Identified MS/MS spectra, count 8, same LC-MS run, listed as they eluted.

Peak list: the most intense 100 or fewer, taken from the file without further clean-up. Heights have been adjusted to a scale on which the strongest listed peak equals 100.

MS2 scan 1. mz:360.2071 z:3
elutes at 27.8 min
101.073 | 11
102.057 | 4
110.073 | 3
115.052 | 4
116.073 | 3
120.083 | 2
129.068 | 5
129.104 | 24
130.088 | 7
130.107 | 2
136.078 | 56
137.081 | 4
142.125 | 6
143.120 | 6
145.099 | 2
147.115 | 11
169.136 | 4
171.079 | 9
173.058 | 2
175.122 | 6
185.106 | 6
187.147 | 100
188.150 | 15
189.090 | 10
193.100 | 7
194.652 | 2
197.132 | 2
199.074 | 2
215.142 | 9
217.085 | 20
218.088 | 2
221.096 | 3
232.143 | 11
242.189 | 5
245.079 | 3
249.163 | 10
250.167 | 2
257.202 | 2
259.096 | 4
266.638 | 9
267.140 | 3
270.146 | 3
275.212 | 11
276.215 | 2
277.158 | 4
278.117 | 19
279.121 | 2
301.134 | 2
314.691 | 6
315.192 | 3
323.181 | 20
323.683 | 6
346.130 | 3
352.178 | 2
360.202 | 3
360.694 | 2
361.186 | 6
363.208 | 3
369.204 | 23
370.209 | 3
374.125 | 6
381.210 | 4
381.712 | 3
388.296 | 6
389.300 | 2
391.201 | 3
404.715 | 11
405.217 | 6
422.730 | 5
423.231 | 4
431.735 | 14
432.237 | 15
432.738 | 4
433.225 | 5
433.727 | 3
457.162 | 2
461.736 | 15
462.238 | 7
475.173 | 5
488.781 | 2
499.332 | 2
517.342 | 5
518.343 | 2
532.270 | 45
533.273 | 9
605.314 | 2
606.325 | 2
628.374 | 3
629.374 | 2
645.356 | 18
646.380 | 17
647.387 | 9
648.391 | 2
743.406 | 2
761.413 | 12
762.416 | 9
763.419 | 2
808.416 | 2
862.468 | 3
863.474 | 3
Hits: {"TITDEEIKK selected as M+2": "very strong, 99%"}
Modified residues: none
Chemical formula: C46H81N11O18
Calculated mass: 1075.5761 Da
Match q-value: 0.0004
Observed mass: 1077.599 Da (M+2 peak)
Order not fixed by the main ion series: T1-I2
Matched peaks: Imm-E = 102.057; y1-18 = 129.104; y1-17 = 130.088; y1-18 isotope = 130.107; y1 = 147.115; a2 = 187.147; a2 isotope = 188.150; y3^2 = 194.652; b2-18 = 197.132; b2 = 215.142; y2-18 = 257.202; y2 = 275.212; y2 isotope = 276.215; y5-18^2 = 314.691; y5-18^2 isotope = 315.192; internal-TDE = 346.130; internal-DEE = 374.125; y6^2 = 381.210; y6^2 isotope = 381.712; y3 = 388.296; y3 isotope = 389.300; y7-18^2 = 422.730; y7-18^2 isotope = 423.231; y7^2 = 431.735; y7^2 isotope = 432.237; y7^2 2nd isotope = 432.738; internal-TDEE = 475.173; y4-18 = 499.332; y4 = 517.342; y4 isotope = 518.343; y5-18 = 628.374; y5-18 isotope = 629.374; y5 = 646.380; y5 isotope = 647.387; y5 2nd isotope = 648.391; y6-18 = 743.406; y6 = 761.413; y6 isotope = 762.416; y6 2nd isotope = 763.419; y7 = 862.468; y7 isotope = 863.474

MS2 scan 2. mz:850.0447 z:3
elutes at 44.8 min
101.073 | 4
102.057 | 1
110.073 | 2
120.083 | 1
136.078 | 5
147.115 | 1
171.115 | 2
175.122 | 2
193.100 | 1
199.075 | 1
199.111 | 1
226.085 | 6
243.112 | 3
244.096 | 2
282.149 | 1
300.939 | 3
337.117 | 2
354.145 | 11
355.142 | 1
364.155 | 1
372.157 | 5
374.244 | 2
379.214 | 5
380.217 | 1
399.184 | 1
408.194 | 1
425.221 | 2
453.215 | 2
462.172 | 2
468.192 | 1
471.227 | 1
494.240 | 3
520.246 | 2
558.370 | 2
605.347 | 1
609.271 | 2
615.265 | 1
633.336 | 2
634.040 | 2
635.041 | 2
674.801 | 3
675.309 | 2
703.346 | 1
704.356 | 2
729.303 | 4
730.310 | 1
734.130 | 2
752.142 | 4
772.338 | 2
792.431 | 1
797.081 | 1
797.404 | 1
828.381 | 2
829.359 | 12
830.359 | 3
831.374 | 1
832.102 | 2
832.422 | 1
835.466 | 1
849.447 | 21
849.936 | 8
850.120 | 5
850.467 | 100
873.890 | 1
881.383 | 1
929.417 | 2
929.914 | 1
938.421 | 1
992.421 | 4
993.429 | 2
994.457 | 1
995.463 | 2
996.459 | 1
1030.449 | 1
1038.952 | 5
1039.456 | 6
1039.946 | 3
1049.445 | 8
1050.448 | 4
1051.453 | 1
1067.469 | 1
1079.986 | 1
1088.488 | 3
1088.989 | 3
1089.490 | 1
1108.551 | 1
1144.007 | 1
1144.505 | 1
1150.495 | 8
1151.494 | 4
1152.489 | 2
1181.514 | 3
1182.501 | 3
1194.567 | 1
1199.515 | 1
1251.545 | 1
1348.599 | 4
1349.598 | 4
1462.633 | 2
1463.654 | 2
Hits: {"ENQVSDQHFNPTTGYGYDDFGR selected as M+1": "very strong, 99%"}
Modified residues: none
Chemical formula: C110H151N31O40
Calculated mass: 2546.0735 Da
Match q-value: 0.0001
Observed mass: 2547.112 Da (M+1 peak)
Order not fixed by the main ion series: E1-N2, S5-Q7, H8-F9, F20-G21
Matched peaks: Imm-Q = 101.073; a1 = 102.057; Imm-H = 110.073; Imm-F = 120.083; Imm-Y = 136.078; internal-PT-28 = 171.115; y1 = 175.122; internal-PT = 199.111; b2-18 = 226.085; internal-NQ = 243.112; b2 = 244.096; b3-18 = 354.145; b3 = 372.157; y3 = 379.214; y3 isotope = 380.217; internal-HFN = 399.184; b4-18 = 453.215; internal-SDQH = 468.192; b4 = 471.227; y4 = 494.240; internal-PTTGY = 520.246; y5 = 609.271; y12^2 = 674.801; y12^2 isotope = 675.309; y6 = 772.338; y7 = 829.359; y7 isotope = 830.359; y15^2 = 873.890; y8 = 992.421; y8 isotope = 993.429; y18^2 = 1038.952; y18^2 isotope = 1039.456; y9 = 1049.445; y9 isotope = 1050.448; y9 2nd isotope = 1051.453; b9-18 = 1067.469; y19^2 = 1088.488; y19^2 isotope = 1088.989; y19^2 2nd isotope = 1089.490; y20-17^2 = 1144.007; y20-17^2 isotope = 1144.505; y10 = 1150.495; y10 isotope = 1151.494; y10 2nd isotope = 1152.489; b10-18 = 1181.514; b10-17 = 1182.501; b10 = 1199.515; y11 = 1251.545; y12 = 1348.599; y12 isotope = 1349.598; y13 = 1462.633

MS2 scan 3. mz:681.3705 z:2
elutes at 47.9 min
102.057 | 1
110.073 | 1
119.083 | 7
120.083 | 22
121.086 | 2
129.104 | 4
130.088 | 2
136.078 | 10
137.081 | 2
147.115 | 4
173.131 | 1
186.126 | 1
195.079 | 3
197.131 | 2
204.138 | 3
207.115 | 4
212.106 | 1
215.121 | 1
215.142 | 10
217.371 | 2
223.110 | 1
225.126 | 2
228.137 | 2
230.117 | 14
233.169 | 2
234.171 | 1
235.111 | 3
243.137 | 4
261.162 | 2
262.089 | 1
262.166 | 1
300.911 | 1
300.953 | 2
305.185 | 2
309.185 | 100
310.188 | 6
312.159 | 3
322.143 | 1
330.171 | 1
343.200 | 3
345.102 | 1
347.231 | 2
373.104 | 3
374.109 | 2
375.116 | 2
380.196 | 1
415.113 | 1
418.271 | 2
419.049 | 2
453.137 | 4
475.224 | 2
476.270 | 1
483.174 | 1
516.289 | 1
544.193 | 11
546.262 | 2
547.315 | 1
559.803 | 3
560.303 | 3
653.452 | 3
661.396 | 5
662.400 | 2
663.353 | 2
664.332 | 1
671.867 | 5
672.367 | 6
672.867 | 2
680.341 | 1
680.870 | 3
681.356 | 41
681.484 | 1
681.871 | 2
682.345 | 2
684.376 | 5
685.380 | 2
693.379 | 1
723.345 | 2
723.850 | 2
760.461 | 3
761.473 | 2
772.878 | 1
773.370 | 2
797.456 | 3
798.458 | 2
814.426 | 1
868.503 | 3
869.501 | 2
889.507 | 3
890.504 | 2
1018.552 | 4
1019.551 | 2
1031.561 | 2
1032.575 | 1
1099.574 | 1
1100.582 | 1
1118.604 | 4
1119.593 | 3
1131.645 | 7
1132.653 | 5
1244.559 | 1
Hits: {"ELSYAIHELTGK selected as M+1": "very strong, 99%"}
Modified residues: none
Chemical formula: C61H97N15O20
Calculated mass: 1359.7034 Da
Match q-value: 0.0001
Observed mass: 1360.726 Da (M+1 peak)
Order not fixed by the main ion series: E1-L2
Matched peaks: a1 = 102.057; Imm-H = 110.073; y1-18 = 129.104; y1-17 = 130.088; Imm-Y = 136.078; Imm-Y isotope = 137.081; y1 = 147.115; y2-18 = 186.126; y2 = 204.138; a2 = 215.142; b2-18 = 225.126; b2 = 243.137; y3 = 305.185; b3-18 = 312.159; internal-SYA = 322.143; b3 = 330.171; internal-IHE = 380.196; y4 = 418.271; b4-18 = 475.224; y9^2 = 516.289; b5-18 = 546.262; y5 = 547.315; y10^2 = 559.803; y10^2 isotope = 560.303; precursor-18^2 = 671.867; precursor-18^2 isotope = 672.367; precursor-18^2 2nd isotope = 672.867; precursor^2 = 680.870; y6 = 684.376; y6 isotope = 685.380; y7 = 797.456; y7 isotope = 798.458; b7 = 814.426; y8 = 868.503; y8 isotope = 869.501; y9 = 1031.561; y10 = 1118.604

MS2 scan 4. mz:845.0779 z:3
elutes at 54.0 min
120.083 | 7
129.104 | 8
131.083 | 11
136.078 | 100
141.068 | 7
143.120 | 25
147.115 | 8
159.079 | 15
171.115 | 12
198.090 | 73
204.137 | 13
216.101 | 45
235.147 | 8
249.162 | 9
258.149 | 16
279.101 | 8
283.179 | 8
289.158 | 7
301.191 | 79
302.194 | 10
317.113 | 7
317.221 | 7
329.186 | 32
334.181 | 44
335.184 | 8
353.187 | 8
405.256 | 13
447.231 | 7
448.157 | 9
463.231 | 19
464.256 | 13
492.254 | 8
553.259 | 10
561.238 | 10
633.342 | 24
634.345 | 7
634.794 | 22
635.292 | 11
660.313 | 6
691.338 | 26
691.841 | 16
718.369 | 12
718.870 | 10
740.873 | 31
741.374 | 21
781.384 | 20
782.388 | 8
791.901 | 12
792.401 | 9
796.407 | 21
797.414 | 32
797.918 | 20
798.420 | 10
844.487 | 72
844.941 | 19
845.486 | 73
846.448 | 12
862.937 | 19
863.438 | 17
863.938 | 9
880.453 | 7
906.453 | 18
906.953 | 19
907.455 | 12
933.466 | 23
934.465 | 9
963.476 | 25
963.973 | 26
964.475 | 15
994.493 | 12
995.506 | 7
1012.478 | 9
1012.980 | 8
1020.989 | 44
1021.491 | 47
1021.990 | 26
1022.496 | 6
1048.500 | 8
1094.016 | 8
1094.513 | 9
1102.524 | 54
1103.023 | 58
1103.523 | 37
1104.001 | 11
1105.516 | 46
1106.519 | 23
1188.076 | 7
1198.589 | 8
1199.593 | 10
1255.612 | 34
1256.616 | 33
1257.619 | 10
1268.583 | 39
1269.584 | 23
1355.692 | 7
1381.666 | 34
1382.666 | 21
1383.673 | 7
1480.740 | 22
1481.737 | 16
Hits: {"ASGLYDNSMIVLYGDHYGISNSR selected as M+1": "very strong, 99%"}
Modified residues: none
Chemical formula: C110H166N30O37S
Calculated mass: 2531.1751 Da
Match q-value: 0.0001
Observed mass: 2532.212 Da (M+1 peak)
Order not fixed by the main ion series: A1-S2, G18-I19, S20-R23
Matched peaks: a2 = 131.083; Imm-Y = 136.078; b2-18 = 141.068; internal-GL-28 = 143.120; b2 = 159.079; internal-GL = 171.115; b3-18 = 198.090; b3 = 216.101; internal-SGL = 258.149; internal-YD = 279.101; a4 = 301.191; a4 isotope = 302.194; internal-DNS = 317.113; b4 = 329.186; internal-GLY = 334.181; internal-GLY isotope = 335.184; internal-DNSM = 448.157; y4 = 463.231; a5 = 464.256; b5 = 492.254; y10^2 = 553.259; y6 = 633.342; y6 isotope = 634.345; y11^2 = 634.794; y11^2 isotope = 635.292; y12^2 = 691.338; y12^2 isotope = 691.841; y13^2 = 740.873; y13^2 isotope = 741.374; y7 = 796.407; y14^2 = 797.414; y14^2 isotope = 797.918; y14^2 2nd isotope = 798.420; y15^2 = 862.937; y15^2 isotope = 863.438; y15^2 2nd isotope = 863.938; y16^2 = 906.453; y16^2 isotope = 906.953; y16^2 2nd isotope = 907.455; y8 = 933.466; y8 isotope = 934.465; y17^2 = 963.476; y17^2 isotope = 963.973; y17^2 2nd isotope = 964.475; y18-17^2 = 1012.478; y18-17^2 isotope = 1012.980; y18^2 = 1020.989; y18^2 isotope = 1021.491; y18^2 2nd isotope = 1021.990; y18^2 3rd isotope = 1022.496; y9 = 1048.500; y19-17^2 = 1094.016; y19-17^2 isotope = 1094.513; y19^2 = 1102.524; y19^2 isotope = 1103.023; y19^2 2nd isotope = 1103.523; y10 = 1105.516; y10 isotope = 1106.519; y11 = 1268.583; y11 isotope = 1269.584; y12 = 1381.666; y12 isotope = 1382.666; y12 2nd isotope = 1383.673; y13 = 1480.740; y13 isotope = 1481.737

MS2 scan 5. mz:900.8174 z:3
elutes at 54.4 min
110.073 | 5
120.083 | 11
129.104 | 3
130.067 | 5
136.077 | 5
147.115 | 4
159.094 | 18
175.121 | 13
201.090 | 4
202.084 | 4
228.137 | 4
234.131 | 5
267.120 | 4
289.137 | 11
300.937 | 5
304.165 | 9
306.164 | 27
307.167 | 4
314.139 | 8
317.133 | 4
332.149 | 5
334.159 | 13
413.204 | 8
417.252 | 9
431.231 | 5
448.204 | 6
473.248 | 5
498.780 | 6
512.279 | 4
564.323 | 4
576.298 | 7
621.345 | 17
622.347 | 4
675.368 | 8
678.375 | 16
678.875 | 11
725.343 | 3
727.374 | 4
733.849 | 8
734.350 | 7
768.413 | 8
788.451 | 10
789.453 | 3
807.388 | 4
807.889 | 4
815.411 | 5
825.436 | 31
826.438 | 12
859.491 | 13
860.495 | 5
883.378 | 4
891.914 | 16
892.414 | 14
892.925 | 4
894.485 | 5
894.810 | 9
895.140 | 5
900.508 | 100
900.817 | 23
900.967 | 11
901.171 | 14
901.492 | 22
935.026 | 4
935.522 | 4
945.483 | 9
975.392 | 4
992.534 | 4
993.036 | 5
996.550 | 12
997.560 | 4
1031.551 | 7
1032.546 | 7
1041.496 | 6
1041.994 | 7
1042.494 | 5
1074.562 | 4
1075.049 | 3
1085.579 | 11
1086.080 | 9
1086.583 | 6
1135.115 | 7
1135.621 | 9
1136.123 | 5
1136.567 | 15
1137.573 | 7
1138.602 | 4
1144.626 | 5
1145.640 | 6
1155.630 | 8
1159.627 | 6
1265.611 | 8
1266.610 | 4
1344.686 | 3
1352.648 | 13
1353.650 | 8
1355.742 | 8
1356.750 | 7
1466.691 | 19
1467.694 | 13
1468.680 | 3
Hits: {"ETTVVWDKNTGLPVYHALVWQSR selected as M+1": "very strong, 99%"}
Modified residues: none
Chemical formula: C124H187N33O35
Calculated mass: 2698.3867 Da
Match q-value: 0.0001
Observed mass: 2699.430 Da (M+1 peak)
Order not fixed by the main ion series: E1-T3, K8-L12, P13-V14, W20-S22
Matched peaks: Imm-H = 110.073; Imm-Y = 136.077; Imm-W = 159.094; y1 = 175.121; b3-18 = 314.139; b3 = 332.149; b4-18 = 413.204; y8^2 = 498.780; b5-18 = 512.279; y4 = 576.298; y5 = 675.368; y11^2 = 678.375; y11^2 isotope = 678.875; y6 = 788.451; y6 isotope = 789.453; y7 = 859.491; y7 isotope = 860.495; precursor-18^3 = 894.485; y16^2 = 935.026; y16^2 isotope = 935.522; y17^2 = 992.534; y17^2 isotope = 993.036; y8 = 996.550; y8 isotope = 997.560; y18^2 = 1085.579; y18^2 isotope = 1086.080; y18^2 2nd isotope = 1086.583; y19^2 = 1135.115; y19^2 isotope = 1135.621; y19^2 2nd isotope = 1136.123; y9 = 1159.627; b12 = 1344.686; y11 = 1355.742; y11 isotope = 1356.750

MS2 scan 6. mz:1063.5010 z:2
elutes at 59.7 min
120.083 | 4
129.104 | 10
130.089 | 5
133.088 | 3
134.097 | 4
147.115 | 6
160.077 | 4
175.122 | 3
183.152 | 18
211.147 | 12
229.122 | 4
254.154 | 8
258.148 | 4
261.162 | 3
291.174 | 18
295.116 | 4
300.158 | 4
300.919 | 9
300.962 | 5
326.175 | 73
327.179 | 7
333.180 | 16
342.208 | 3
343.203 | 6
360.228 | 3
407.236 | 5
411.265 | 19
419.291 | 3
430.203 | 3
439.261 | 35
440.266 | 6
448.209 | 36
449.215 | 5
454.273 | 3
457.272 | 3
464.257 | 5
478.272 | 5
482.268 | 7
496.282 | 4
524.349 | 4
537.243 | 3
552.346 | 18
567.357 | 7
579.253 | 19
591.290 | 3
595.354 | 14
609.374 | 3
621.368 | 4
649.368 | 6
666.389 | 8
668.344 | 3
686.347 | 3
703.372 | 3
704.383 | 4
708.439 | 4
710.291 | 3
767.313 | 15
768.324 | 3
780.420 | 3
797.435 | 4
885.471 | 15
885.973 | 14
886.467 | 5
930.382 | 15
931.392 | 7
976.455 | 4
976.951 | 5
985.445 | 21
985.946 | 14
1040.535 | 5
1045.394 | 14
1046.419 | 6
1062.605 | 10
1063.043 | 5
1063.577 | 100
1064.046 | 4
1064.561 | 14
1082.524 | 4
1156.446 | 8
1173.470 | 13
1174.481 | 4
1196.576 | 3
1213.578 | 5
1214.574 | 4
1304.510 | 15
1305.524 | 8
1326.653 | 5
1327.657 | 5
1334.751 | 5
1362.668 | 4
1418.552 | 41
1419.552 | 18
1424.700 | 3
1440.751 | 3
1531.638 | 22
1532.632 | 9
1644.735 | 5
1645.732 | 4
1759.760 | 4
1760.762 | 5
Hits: {"GVPLDIINMQDYGMMN[+0.9840]GEK": "very strong, 99%"}
Modified residues: deamidation on N16
Chemical formula: C90H144N22O31S3
Calculated mass: 2124.9530 Da
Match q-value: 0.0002
Observed mass: 2124.987 Da
Order not fixed by the main ion series: G1-V2, G17-E18
Matched peaks: a2 = 129.104; y1-17 = 130.089; y1 = 147.115; internal-PL-28 = 183.152; internal-PL = 211.147; internal-LD = 229.122; b3 = 254.154; y2-18 = 258.148; internal-PLD = 326.175; internal-PLD isotope = 327.179; y3 = 333.180; internal-LDI = 342.208; y4-18 = 430.203; internal-PLDI = 439.261; internal-PLDI isotope = 440.266; y4 = 448.209; y4 isotope = 449.215; a5 = 454.273; b5-18 = 464.257; b5 = 482.268; internal-PLDII = 552.346; a6 = 567.357; y5 = 579.253; b6 = 595.354; internal-PLDIIN = 666.389; b7 = 708.439; y6 = 710.291; y7 = 767.313; y8 = 930.382; y8 isotope = 931.392; y17-18^2 = 976.455; y17-18^2 isotope = 976.951; y17^2 = 985.445; y17^2 isotope = 985.946; y9 = 1045.394; y10-17 = 1156.446; y10 = 1173.470; y10 isotope = 1174.481; y11 = 1304.510; y11 isotope = 1305.524; y12 = 1418.552; y12 isotope = 1419.552; y13 = 1531.638; y13 isotope = 1532.632; y14 = 1644.735; y14 isotope = 1645.732; y15 = 1759.760; y15 isotope = 1760.762

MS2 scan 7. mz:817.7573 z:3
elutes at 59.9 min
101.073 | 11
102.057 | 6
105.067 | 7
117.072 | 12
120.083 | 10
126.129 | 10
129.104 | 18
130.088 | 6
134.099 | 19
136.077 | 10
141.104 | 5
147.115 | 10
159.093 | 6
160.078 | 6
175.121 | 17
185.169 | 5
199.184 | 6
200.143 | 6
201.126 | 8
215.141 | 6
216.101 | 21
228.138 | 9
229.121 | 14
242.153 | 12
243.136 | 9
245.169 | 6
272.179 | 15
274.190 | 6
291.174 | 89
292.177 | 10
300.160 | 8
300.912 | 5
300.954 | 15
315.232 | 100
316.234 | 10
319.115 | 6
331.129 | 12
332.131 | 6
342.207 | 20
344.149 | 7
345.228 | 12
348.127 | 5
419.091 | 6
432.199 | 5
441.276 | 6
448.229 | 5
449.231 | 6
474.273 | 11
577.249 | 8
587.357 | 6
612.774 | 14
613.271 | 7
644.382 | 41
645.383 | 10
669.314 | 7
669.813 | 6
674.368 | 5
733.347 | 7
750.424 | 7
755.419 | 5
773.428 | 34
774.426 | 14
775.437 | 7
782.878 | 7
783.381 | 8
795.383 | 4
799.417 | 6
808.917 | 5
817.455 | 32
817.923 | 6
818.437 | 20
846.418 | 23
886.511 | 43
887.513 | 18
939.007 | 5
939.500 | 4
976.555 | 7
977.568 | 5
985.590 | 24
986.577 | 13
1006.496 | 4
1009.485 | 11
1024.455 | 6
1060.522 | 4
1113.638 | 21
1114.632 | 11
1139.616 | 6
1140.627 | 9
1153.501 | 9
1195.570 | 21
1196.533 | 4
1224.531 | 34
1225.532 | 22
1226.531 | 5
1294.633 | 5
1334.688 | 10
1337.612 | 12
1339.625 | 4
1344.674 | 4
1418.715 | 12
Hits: {"KINM[+15.9949]EYNDEAIQVLEGLEAVR selected as M+1": "very strong, 99%"}
Modified residues: oxidation on M4
Chemical formula: C105H172N28O37S
Calculated mass: 2449.2159 Da
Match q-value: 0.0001
Observed mass: 2450.250 Da (M+1 peak)
Order not fixed by the main ion series: K1-Y6, N7-D8
Matched peaks: Imm-Q = 101.073; Imm-E = 102.057; Imm-Y = 136.077; y1 = 175.121; b4-18^2 = 243.136; y2 = 274.190; internal-LEG = 300.160; internal-VLE = 342.207; y3 = 345.228; y4 = 474.273; b9^2 = 577.249; y5 = 587.357; b10^2 = 612.774; b10^2 isotope = 613.271; y6 = 644.382; y6 isotope = 645.383; b11^2 = 669.314; b11^2 isotope = 669.813; b12^2 = 733.347; y7-18 = 755.419; y7 = 773.428; y7 isotope = 774.426; b13^2 = 782.878; b13^2 isotope = 783.381; b6 = 795.383; y8 = 886.511; y8 isotope = 887.513; y9 = 985.590; b8 = 1024.455; y10 = 1113.638; y10 isotope = 1114.632; b9 = 1153.501; a10 = 1196.533; b10 = 1224.531; b10 isotope = 1225.532; b10 2nd isotope = 1226.531; b11 = 1337.612

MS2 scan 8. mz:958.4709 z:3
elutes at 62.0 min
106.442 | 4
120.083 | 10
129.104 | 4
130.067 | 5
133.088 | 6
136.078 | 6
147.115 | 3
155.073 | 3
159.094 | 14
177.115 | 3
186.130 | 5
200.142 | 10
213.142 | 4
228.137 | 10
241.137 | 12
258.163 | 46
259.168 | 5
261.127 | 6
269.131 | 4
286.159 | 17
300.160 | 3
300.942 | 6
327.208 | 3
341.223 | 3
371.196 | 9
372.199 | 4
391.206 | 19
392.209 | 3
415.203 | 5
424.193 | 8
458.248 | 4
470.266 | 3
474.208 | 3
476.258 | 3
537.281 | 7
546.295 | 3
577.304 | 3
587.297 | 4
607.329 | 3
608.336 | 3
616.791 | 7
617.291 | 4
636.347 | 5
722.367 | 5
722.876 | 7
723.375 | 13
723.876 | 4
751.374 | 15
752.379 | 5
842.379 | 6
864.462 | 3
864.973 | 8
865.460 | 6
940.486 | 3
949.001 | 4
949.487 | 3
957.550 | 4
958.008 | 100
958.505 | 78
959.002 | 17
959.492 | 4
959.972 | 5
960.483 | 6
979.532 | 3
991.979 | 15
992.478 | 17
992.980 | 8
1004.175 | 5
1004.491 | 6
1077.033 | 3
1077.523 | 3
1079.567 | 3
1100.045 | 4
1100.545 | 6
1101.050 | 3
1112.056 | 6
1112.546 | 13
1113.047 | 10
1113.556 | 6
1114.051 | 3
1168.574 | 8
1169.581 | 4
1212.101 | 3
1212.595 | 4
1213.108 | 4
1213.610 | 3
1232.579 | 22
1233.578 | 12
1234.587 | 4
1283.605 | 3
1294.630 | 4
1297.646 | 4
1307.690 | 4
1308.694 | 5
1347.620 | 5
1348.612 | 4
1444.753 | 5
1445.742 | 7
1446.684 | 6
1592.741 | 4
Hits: {"WVESFAGIPYYLVDPGEEWKDPM[+15.9949]K selected as M+1": "strong, 90%"}
Modified residues: oxidation on M23
Chemical formula: C136H190N28O39S
Calculated mass: 2871.3466 Da
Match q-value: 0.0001
Observed mass: 2872.391 Da (M+1 peak)
Order not fixed by the main ion series: W1-V2, S4-F5, G7-I8, P9-L12, P15-D21, P22-M23
Matched peaks: Imm-F = 120.083; y1-18 = 129.104; Imm-Y = 136.078; y1 = 147.115; Imm-W = 159.094; a2 = 258.163; a2 isotope = 259.168; b2 = 286.159; y3-64 = 327.208; y3 = 391.206; y3 isotope = 392.209; b3 = 415.203; internal-PYY = 424.193; internal-IPYY = 537.281; y10^2 = 616.791; y10^2 isotope = 617.291; internal-PYYLV = 636.347; internal-PYYLVD = 751.374; internal-PYYLVD isotope = 752.379; y16-64^2 = 959.972; y16^2 = 991.979; y16^2 isotope = 992.478; y16^2 2nd isotope = 992.980; y18^2 = 1077.033; y19^2 = 1112.546; y19^2 isotope = 1113.047; y19^2 2nd isotope = 1113.556; y19^2 3rd isotope = 1114.051; y10-64 = 1168.574; y10-64 isotope = 1169.581; y10 = 1232.579; y10 isotope = 1233.578; y10 2nd isotope = 1234.587; y11-64 = 1283.605; y11 = 1347.620; y11 isotope = 1348.612; y12 = 1446.684

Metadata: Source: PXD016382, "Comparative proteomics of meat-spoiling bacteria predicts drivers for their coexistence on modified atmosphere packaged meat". The sample: material: bacterial cells; medium: meat simulation medium; time: exponential growth phase. Cleavage enzyme: trypsin. Recorded with HCD fragmentation (instrument: Q Exactive HF-X).